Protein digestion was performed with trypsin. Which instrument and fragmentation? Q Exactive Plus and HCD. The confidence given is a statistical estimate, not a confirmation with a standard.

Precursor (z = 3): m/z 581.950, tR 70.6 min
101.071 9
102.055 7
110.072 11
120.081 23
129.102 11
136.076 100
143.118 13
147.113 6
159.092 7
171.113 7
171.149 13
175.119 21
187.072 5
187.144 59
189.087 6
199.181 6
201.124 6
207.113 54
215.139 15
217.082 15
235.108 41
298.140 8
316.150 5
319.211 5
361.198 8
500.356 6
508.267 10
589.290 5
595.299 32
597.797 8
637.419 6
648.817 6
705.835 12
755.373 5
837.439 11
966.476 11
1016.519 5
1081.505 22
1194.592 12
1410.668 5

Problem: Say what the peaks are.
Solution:
175.12  y1 +R
361.20  y2 +W
508.27  y3 +F
595.30  y4 +S
837.44  y5 +K[GG]
966.48  y6 +E
1081.51  y7 +D
1194.59  y8 +L
597.80  y8^2+
1410.67  y10 +SE
705.84  y10^2+
755.37  y11^2+ +V
235.11  b2 +YA
589.29  y8-NH3^2+
207.11  a2
143.12  AV-CO internal
171.11  AV internal
189.09  SE-CO internal
217.08  SE internal
298.14  VSE-H2O internal
316.15  VSE internal
102.06  imm. E
120.08  imm. F
136.08  imm. Y
159.09  imm. W

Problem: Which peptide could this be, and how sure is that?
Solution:
1. YAVSELDEK[GG]SFWR, secure

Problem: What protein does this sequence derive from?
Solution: Delta(24)-sterol reductase (DIM, Q39085), residues 496 to 508.

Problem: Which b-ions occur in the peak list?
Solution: b2.

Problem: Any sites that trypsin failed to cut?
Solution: Count: 0.

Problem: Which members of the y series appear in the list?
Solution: y1, y2, y3, y4, y5, y6, y7, y8, y10 and y11.